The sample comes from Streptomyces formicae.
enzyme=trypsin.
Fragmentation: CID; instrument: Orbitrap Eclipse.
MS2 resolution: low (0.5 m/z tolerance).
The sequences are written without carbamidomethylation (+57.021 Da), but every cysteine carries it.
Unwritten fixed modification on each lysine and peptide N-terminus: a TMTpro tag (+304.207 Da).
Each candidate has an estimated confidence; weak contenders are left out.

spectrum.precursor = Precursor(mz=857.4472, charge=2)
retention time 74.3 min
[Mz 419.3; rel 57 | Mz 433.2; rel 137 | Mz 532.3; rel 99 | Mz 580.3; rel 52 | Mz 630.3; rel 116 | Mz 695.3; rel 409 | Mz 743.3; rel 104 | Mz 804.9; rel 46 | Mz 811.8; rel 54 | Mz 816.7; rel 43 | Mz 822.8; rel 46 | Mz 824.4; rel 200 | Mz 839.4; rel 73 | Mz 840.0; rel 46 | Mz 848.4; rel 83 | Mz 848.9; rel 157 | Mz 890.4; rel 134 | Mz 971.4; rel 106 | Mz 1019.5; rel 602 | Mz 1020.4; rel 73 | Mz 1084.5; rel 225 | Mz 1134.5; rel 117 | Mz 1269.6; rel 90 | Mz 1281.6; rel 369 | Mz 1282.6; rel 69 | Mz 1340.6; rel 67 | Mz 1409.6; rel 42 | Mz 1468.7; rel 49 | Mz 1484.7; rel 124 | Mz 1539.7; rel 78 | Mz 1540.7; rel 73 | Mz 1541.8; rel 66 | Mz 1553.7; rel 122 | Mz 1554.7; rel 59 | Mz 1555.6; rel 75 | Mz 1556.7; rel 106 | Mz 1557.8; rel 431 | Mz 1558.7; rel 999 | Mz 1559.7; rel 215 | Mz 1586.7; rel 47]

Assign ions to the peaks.
433.2 [b1] | 580.3 [b2] | 630.3 [y6] | 695.3 [b3] | 743.3 [y7] | 824.4 [b4] | 848.4 [precursor-H2O²⁺] | 890.4 [y8] | 971.4 [b5] | 1019.5 [y9] | 1020.4 [y9 13C] | 1084.5 [b6] | 1134.5 [y10] | 1269.6 [b8] | 1281.6 [y11] | 1282.6 [y11 13C] | 1340.6 [b9] | 1468.7 [b10] | 1539.7 [b11] | 1540.7 [b11 13C]

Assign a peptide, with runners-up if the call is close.
1. QFDEFLGQAQAR	99%

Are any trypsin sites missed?
No, none.